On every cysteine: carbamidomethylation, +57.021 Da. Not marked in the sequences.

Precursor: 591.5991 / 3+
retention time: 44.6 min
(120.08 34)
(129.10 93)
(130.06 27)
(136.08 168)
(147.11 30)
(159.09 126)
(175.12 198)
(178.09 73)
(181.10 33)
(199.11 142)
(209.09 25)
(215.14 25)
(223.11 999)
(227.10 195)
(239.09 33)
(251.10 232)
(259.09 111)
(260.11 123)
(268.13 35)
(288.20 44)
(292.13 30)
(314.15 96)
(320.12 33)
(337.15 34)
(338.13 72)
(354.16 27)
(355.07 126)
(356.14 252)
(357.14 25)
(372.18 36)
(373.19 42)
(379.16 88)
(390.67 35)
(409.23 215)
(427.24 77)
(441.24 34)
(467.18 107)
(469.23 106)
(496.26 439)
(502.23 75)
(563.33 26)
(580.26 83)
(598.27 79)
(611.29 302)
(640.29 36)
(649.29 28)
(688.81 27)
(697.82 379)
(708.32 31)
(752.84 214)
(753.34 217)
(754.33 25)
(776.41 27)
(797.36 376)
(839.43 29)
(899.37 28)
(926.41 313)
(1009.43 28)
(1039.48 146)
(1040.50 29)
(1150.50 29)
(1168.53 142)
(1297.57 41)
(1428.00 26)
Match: SYQPEELEWDSPHR [99%]
Molecular formula: C78H109N21O27; Order not shown by the fragments: S1-Y2, P12-H13
Annotated peaks: 136.08: immonium Y, 159.09: immonium W, 175.12: y_1, 199.11: internal PE-CO, 209.09: internal PE-H2O, 223.11: a_2, 227.10: internal PE, 251.10: b_2, 259.09: internal EE, 292.13: internal YQ, 338.13: internal PEE-H2O, 354.16: internal EEL-H2O, 356.14: internal PEE, 372.18: internal EEL, 379.16: b_3, 390.67: y_6-NH3 2+, 409.23: y_3, 469.23: internal PEEL, 496.26: y_4, 598.27: internal PEELE, 611.29: y_5, 640.29: y_10-H2O 2+, 649.29: y_10 2+, 688.81: y_11-H2O 2+, 697.82: y_11 2+, 752.84: y_12-H2O 2+, 753.34: y_12-NH3 2+, 797.36: y_6, 926.41: y_7, 1039.48: y_8, 1168.53: y_9, 1297.57: y_10

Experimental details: The sample derives from Homo sapiens. Fragmentation mode: HCD.